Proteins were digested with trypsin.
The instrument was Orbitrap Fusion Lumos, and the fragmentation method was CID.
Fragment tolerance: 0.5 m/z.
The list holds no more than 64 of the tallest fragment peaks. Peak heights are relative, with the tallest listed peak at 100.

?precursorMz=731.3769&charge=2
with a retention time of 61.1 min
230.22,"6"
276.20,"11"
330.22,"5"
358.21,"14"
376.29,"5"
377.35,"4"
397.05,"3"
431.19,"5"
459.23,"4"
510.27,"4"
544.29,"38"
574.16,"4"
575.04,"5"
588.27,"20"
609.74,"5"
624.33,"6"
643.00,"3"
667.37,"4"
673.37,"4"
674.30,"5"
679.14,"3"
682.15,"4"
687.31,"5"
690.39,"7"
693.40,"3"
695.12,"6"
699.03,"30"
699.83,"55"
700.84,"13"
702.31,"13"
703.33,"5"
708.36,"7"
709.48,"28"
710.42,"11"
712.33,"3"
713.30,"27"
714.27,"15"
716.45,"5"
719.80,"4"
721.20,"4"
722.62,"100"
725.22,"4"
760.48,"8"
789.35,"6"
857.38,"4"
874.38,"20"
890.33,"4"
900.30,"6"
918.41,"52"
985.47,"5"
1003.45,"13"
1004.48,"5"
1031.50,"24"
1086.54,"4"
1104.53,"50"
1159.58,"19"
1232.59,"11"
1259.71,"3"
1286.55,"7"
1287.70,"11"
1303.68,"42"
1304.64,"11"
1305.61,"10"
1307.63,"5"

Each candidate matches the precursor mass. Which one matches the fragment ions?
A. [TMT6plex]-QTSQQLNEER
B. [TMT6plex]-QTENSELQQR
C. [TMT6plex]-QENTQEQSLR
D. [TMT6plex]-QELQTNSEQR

(B)
b and y ions matched in the spectrum: 7 for A, 16 for B, 6 for C and 4 for D.

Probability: 99%
Annotation: y4 (544.29), y5 (673.37), y6 (760.48), y7 (874.38), y8 (1003.45), y9 (1104.53), b1 (358.21), b2 (459.23), b3 (588.27), b4 (702.31), b5 (789.35), b6 (918.41), b7 (1031.50), b8 (1159.58), b9 (1287.70), y7-NH3 (857.38), y8-H2O (985.47), y9-H2O (1086.54), a1 (330.22), a4 (674.30), a9 (1259.71), p-H2O^2 (722.62), b4 M+1 (703.33), y8 M+1 (1004.48)